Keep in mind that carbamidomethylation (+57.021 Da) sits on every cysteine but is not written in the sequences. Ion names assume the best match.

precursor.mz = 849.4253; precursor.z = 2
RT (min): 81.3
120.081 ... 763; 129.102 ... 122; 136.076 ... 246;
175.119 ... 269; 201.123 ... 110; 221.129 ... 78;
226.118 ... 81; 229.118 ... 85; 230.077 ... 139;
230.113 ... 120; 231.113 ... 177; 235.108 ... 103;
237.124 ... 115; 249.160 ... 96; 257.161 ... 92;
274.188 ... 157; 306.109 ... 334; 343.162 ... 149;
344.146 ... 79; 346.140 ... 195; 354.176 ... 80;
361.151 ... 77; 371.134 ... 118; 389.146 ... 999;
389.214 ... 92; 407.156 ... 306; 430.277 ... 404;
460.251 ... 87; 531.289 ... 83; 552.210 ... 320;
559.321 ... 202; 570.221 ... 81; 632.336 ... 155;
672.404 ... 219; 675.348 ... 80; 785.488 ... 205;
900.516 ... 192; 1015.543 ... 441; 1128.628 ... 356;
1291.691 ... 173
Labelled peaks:
- 175.119: y(1)
- 274.188: y(2)
- 430.277: y(4)
- 559.321: y(5)
- 672.404: y(6)
- 785.488: y(7)
- 900.516: y(8)
- 1015.543: y(9)
- 1128.628: y(10)
- 1291.691: y(11)
- 306.109: b(2)
- 407.156: b(3)
- 570.221: b(4)
- 257.161: y(2)-NH3
- 389.146: b(3)-H2O
- 552.210: b(4)-H2O
- 201.123: ID-CO internal
- 229.118: ID internal
- 344.146: IDD internal
- 120.081: imm. F
- 136.076: imm. Y
Candidate: [Carbamyl]-DFTYIDDIIEGVVR (confidence 0.85)
PTMs: carbamylation on the N-terminus; Formula: C76H116N18O26; Calculated mass: 1696.8308 Da; Precursor error: +3.1 ppm; Share of listed intensity explained: 74%; Measured neutral mass: 1696.836 Da; Residues the ladder does not order: D1-F2, G11-V12

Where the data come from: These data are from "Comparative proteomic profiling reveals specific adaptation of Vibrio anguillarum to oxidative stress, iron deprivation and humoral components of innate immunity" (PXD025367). Organism of origin: Vibrio anguillarum. The study examines how the fish pathogen Vibrio anguillarum adapts its proteome to conditions mimicking vibriosis: growth phase, oxidative stress, iron limitation and exposure to salmon serum (complement). Cell pellets and secretomes were profiled by label-free proteomics. Digest: trypsin. Run on Q Exactive, fragmented with HCD.